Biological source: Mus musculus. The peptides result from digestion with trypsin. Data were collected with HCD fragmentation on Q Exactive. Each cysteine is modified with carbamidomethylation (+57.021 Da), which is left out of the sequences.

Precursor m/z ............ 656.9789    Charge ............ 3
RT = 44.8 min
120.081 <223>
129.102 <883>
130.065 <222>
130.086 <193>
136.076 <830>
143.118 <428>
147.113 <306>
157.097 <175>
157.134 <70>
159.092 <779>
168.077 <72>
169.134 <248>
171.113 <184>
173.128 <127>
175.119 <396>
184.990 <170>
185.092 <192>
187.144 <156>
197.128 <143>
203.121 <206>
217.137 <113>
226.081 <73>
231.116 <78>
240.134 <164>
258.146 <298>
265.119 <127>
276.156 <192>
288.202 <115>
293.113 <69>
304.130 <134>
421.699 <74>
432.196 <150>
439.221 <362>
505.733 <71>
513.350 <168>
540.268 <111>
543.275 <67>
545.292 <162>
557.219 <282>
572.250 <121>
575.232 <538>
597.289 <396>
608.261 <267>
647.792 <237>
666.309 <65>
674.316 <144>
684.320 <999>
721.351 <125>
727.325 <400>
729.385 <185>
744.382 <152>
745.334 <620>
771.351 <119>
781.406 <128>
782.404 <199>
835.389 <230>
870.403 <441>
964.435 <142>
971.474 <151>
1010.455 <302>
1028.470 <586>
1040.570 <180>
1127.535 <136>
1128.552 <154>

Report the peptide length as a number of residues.
Peptide length = 18 residues.

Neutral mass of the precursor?
Subtract 1.00728 from the m/z and multiply the result by 3: 1967.915 Da.

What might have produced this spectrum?
1. AVKEDDSPVGTWSGTYEK [0.99]

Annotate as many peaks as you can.
mz,ion
147.113,y1
276.156,y2
439.221,y3
540.268,y4
597.289,y5
684.320,y6
870.403,y7
1028.470,y9
1127.535,y10
771.351,y14++
171.113,b2
543.275,b5
745.334,b7
421.699,b8++
129.102,y1-H2O
130.086,y1-NH3
258.146,y2-H2O
666.309,y6-H2O
1010.455,y9-H2O
505.733,y9-H2O++
647.792,y12-NH3++
727.325,b7-H2O
143.118,a2
157.097,internal VG
169.134,internal PV-CO
185.092,internal SP
197.128,internal PV
265.119,internal TY
293.113,internal YE
136.076,immonium Y
159.092,immonium W

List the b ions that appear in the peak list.
b2, b5, b7 and b8.

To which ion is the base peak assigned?
What appears at m/z 684.320 is y6, namely the last 6 residues (SGTYEK), charge 1+.